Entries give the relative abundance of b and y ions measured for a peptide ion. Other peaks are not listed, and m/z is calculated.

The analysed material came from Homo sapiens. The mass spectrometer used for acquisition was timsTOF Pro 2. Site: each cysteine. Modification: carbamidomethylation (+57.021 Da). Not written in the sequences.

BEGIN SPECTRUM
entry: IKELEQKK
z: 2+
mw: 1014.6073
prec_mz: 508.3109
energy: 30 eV
mz           int [%]      assignment
371.229      26.0         b3
403.266      19.9         y3
532.309      35.9         y4
613.356      19.9         b5
645.393      74.0         y5
741.414      33.2         b6
774.436      100.0        y6
869.509      30.9         b7
902.531      28.7         y7
END SPECTRUM

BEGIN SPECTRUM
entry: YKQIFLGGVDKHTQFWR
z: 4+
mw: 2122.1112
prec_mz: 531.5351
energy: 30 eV
mz           int [%]      assignment
361.198      47.0         y2
420.224      18.7         b3
437.720      69.4         y6++
501.767      38.8         y7++
508.267      69.4         y3
533.308      73.1         b4
559.281      52.2         y8++
608.815      38.1         y9++
636.325      100.0        y4
637.325      43.3         y10++
665.836      9.0          y11++
680.377      7.5          b5
722.378      35.1         y12++
737.373      55.2         y5
744.404      54.5         b13++
850.482      14.9         b7
852.454      32.8         y14++
874.432      24.6         y6
1002.527     25.4         y7
1117.554     20.2         y8
1216.622     7.5          y9
1330.665     17.2         y11
END SPECTRUM

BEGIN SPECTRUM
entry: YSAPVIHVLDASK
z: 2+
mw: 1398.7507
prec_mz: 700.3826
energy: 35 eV
mz           int [%]      assignment
305.182      55.6         y3
419.193      41.4         b4
420.209      36.4         y4
518.261      65.7         b5
533.293      43.4         y5
631.345      11.1         b6
632.361      10.1         y6
768.404      13.1         b7
769.420      100.0        y7
867.472      38.4         b8
882.504      47.5         y8
981.573      10.1         y9
1078.625     11.1         y10
1095.583     39.4         b10
1149.663     28.3         y11
END SPECTRUM

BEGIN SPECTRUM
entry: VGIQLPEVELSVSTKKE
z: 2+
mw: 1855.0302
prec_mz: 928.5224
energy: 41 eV
mz           int [%]      assignment
398.240      100.0        b4
505.298      82.0         y4
511.324      25.6         b5
778.430      61.5         y7
891.515      69.2         y8
1078.614     28.2         b10
1345.721     69.2         y12
1458.805     71.8         y13
END SPECTRUM

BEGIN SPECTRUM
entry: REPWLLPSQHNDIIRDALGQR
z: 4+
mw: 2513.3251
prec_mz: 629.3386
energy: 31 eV
mz           int [%]      assignment
285.145      38.6         b4++
286.151      31.0         b2
360.199      34.8         y3
383.204      14.6         b3
408.228      15.2         y7++
473.283      28.5         y4
521.312      15.8         y9++
544.320      16.5         y5
554.301      20.9         b9++
569.283      56.3         b4
578.825      26.6         y10++
635.847      66.5         y11++
679.852      29.7         b11++
682.367      100.0        b5
704.376      65.8         y12++
768.406      46.2         y13++
795.451      31.6         b6
811.922      27.2         y14++
860.448      38.6         y15++
916.990      31.0         y16++
979.536      44.9         b8
1041.616     31.6         y9
END SPECTRUM

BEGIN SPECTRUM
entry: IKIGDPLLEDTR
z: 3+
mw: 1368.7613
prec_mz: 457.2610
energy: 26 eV
mz           int [%]      assignment
276.167      63.1         y2
369.231      13.1         b7++
391.194      22.7         y3
412.292      14.8         b4
422.232      21.6         y7++
520.236      31.2         y4
527.319      23.9         b5
624.372      23.3         b6
633.320      100.0        y5
737.456      23.9         b7
843.457      17.0         y7
1128.589     13.6         y10
END SPECTRUM

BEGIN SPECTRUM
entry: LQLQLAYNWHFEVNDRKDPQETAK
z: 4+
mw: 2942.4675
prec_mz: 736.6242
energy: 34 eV
mz           int [%]      assignment
242.150      64.6         b2
319.198      53.2         y3
355.234      55.7         b3
483.293      15.2         b4
673.352      58.3         y6
700.860      100.0        y12++
838.916      59.5         y14++
907.445      87.4         y15++
1000.485     12.7         y16++
1057.506     82.3         y17++
1139.038     67.1         y18++
1174.556     94.9         y19++
END SPECTRUM

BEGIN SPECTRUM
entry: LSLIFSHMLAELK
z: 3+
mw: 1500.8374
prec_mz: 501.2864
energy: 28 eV
mz           int [%]      assignment
201.123      63.4         b2
260.197      73.2         y2
421.234      13.4         y7++
460.277      28.1         y4
464.750      100.0        y8++
465.249      84.1         b8++
538.284      63.4         y9++
573.361      72.0         y5
594.826      30.5         y10++
651.368      75.6         y11++
704.401      62.2         y6
841.460      63.4         y7
928.492      58.5         y8
929.491      30.5         b8
1075.560     50.0         y9
END SPECTRUM

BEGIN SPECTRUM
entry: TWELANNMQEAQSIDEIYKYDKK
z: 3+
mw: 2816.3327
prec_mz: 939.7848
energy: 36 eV
mz           int [%]      assignment
288.134      65.9         b2
390.235      39.8         y3
417.177      31.8         b3
530.261      43.2         b4
601.298      12.5         b5
681.393      35.2         y5
929.465      100.0        y15++
994.985      31.8         y16++
1088.483     62.5         b9
1109.028     23.9         y18++
1144.547     14.8         y19++
1201.089     70.5         y20++
1201.610     70.5         y9
1265.610     45.5         y21++
END SPECTRUM